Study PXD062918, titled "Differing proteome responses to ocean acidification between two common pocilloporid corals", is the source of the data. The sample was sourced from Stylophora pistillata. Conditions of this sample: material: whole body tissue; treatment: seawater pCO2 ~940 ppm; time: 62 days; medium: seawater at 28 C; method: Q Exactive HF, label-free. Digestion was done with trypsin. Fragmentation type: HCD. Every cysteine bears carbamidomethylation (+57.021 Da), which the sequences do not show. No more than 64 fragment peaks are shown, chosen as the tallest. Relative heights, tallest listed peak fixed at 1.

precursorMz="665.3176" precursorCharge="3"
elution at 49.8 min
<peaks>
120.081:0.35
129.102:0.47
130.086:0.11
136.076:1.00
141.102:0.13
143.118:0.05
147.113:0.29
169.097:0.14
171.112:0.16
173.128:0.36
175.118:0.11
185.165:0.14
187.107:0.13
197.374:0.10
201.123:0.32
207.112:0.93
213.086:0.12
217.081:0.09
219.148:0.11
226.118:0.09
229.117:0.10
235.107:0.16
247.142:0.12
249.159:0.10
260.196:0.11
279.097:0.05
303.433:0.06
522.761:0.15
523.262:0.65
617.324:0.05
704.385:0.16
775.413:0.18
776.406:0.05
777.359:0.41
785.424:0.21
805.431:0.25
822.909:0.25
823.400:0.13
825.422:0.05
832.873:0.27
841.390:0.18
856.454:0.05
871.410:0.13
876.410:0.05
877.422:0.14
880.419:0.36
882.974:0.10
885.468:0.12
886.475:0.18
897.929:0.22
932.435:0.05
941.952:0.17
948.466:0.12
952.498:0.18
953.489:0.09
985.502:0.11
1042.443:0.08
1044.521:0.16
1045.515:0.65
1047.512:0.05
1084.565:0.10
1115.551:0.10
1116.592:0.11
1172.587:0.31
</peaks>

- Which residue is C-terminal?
  Lysine, i.e. K.

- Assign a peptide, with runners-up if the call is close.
  AYDTENKGYFTSDELLK
Match confidence: 99%

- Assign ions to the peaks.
  147.11: y1, 260.20: y2, 704.39: y6, 805.43: y7, 952.50: y8, 1115.55: y9, 1172.59: y10, 822.91: y14++, 880.42: y15++, 235.11: b2, 1042.44: b9, 129.10: y1-H2O, 130.09: y1-NH3, 871.41: y15-H2O++, 207.11: a2, 120.08: imm(F), 136.08: imm(Y)

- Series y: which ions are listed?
  y1, y2, y6, y7, y8, y9, y10, y14 and y15.

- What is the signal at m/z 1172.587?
  Ion y10 is the peak at m/z 1172.587: the last 10 residues (GYFTSDELLK), charge 1+.

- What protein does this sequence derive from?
  Calmodulin (calA, A0A2B4SCR9), residues 91 to 107.

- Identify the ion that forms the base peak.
  Ion imm(Y) is the peak at m/z 136.076: the immonium ion of tyrosine.